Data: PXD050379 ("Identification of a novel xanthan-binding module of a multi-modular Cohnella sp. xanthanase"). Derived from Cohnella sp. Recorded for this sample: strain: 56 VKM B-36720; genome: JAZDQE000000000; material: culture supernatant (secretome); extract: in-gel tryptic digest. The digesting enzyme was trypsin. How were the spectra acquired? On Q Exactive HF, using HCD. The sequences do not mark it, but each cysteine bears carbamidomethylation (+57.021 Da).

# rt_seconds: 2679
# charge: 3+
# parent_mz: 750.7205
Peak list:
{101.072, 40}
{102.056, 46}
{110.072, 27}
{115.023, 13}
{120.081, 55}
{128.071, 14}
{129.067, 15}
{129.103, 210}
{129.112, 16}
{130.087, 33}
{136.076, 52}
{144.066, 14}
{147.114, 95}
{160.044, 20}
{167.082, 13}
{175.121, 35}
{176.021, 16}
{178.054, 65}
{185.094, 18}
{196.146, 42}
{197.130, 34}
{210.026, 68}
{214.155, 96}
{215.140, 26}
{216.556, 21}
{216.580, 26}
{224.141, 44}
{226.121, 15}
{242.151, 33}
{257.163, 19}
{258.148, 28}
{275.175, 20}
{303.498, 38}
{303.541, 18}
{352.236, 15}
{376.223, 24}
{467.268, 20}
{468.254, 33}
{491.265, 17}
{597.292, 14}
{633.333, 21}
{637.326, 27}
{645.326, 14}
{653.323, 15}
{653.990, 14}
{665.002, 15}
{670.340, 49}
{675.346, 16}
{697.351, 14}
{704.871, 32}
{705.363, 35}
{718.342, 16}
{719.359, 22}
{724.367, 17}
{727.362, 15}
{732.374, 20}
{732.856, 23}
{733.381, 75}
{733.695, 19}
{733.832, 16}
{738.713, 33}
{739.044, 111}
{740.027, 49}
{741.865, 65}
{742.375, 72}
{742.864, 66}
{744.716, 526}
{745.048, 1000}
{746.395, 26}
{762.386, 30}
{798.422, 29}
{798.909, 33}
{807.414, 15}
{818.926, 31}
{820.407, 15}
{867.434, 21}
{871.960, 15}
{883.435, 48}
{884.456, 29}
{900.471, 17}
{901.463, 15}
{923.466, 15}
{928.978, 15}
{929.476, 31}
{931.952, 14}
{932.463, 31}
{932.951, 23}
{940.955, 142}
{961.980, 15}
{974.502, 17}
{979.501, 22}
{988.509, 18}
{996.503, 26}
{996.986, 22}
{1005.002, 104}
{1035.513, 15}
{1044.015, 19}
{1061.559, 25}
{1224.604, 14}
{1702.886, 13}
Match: QLKDEIDRIGNTTEFNTQK
Estimated probability: 0.99
Monoisotopic mass: 2249.1288 Da | Mass error: +4.8 ppm | Intensity explained: 67% | Backbone bonds with an ion: 12 of 18 | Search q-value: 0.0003
Marked peaks:
m/z 745.048: parent-NH3 3+
m/z 744.716: parent-H2O 3+
m/z 129.103: y1-H2O
m/z 940.955: y16 2+
m/z 1005.002: y17 2+
m/z 214.155: a2
m/z 147.114: y1
m/z 120.081: immonium F
m/z 670.340: y17 3+
m/z 883.435: y15 2+
m/z 102.056: immonium E
m/z 224.141: b2-H2O
m/z 101.072: a1
m/z 242.151: b2
m/z 798.909: b14-NH3 2+
m/z 130.087: y1-NH3
m/z 468.254: b4-NH3
m/z 704.871: y12 2+
m/z 818.926: y14 2+
m/z 932.463: y16-NH3 2+
m/z 929.476: b16-NH3 2+
m/z 762.386: y13 2+
m/z 798.422: b14-H2O 2+
m/z 258.148: y2-NH3
m/z 637.326: y5
m/z 996.503: y17-NH3 2+
m/z 1061.559: y18 2+
m/z 376.223: y3
m/z 979.501: b17-H2O 2+
m/z 867.434: y7
m/z 633.333: b11-NH3 2+
m/z 467.268: b4-H2O
m/z 275.175: y2
m/z 257.163: y2-H2O
m/z 1044.015: b18-NH3 2+
m/z 988.509: b17 2+
m/z 491.265: b8-NH3 2+
m/z 352.236: b3-H2O
m/z 871.960: b15-H2O 2+
m/z 807.414: b14 2+
m/z 928.978: b16-H2O 2+
m/z 597.292: b5-NH3
m/z 931.952: y16-H2O 2+